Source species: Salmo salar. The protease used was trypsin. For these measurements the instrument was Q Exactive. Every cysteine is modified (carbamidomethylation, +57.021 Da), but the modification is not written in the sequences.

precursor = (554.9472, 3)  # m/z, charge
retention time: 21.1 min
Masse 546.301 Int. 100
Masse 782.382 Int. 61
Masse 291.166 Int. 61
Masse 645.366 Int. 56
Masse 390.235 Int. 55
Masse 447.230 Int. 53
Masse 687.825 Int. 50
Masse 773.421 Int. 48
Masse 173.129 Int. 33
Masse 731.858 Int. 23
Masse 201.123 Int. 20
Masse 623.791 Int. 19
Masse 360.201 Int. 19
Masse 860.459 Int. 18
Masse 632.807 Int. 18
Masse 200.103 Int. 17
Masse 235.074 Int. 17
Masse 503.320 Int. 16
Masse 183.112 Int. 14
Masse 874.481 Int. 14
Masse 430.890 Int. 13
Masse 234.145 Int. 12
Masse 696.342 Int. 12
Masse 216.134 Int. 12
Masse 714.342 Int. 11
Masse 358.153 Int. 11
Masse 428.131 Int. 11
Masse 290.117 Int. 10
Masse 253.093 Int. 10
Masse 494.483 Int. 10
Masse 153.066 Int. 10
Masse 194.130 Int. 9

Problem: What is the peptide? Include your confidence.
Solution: VTAQCDKGHYIVGSK [99%]

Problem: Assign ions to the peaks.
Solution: y2 +SK (234.145), y3 +G (291.166), y4 +V (390.235), y5 +I (503.320), y8 +GHY (860.459), y12++ (696.342), y13++ +A (731.858), y14++ +T (782.382), b2 +VT (201.123), y2-H2O (216.134), y11-NH3++ (623.791), y12-NH3++ (687.825), b2-H2O (183.112), a2 (173.129), int. AQ (200.103), int. GHY (358.153)

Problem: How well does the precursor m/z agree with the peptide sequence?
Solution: Theoretical m/z 554.9471; mass error +0.1 ppm.

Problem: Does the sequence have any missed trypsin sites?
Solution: Missed cleavages: 1; C-terminal to K7.

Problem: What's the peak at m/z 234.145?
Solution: m/z 234.145 = y2; the last 2 residues (SK), charge 1+.

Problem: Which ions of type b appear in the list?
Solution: b2.